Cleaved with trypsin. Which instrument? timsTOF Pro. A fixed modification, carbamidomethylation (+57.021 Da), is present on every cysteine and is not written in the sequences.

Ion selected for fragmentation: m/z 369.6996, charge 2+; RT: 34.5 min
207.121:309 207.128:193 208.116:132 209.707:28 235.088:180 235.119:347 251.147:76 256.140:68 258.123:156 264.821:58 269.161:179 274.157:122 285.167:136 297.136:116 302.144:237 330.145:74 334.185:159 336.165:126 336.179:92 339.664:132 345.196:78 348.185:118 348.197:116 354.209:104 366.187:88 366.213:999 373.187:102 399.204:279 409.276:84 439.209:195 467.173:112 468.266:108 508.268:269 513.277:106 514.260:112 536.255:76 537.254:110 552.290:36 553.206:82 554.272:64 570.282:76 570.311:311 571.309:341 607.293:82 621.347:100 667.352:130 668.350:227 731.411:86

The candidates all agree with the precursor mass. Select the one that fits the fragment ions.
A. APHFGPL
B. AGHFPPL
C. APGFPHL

Answer: C (APGFPHL). Count the b and y ions that match: 4 for A, 3 for B and 8 for C.

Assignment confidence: 99%
Explained peaks: y2 at 269.161 | y3 at 366.213 | y4 at 513.277 | y5 at 570.311 | y6 at 667.352 | y6^2+ at 334.185 | b4 at 373.187 | b6 at 607.293 | PGFP internal at 399.204 | GFPH internal at 439.209